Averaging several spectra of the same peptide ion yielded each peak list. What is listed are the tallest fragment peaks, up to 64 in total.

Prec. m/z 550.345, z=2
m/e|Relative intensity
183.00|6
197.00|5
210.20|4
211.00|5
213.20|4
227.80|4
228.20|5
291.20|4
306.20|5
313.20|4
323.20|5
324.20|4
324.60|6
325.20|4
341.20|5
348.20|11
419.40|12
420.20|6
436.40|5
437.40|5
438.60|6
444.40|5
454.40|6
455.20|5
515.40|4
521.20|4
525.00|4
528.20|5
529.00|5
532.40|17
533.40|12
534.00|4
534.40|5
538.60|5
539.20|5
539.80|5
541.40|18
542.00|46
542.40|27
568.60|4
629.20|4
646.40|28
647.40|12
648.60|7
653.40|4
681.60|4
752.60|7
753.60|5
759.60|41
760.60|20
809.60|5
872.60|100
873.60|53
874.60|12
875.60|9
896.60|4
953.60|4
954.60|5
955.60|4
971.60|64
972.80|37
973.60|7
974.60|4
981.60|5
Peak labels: {"872.60": "y9+", "971.60": "y10+", "873.60": "y9+ isotope", "759.60": "y8+", "646.40": "y7+", "760.60": "y8+ isotope", "541.40": "p-H2O++", "532.40": "y6+", "419.40": "y5+", "647.40": "y7+ isotope", "348.20": "y4+", "752.60": "b7+", "454.40": "b4+", "436.40": "b4-H2O+", "228.20": "b2+", "809.60": "b8+", "954.60": "y10-NH3+", "753.60": "b7+ isotope", "896.60": "b9+", "568.60": "b5+", "681.60": "b6+", "291.20": "y3+", "515.40": "y6-NH3+"}
Possible sequences:
1. KVILNIAGSGK (firm)
PTMs: none
Elemental formula: C49H90N14O14
Intensity explained: 58%
Bonds covered: 9 of 10
Order taken from the database: G10-K11

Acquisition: The sample derives from Danio rerio. Fragmentation: CID. Fragments were measured at unit resolution, so match them within 0.5 m/z.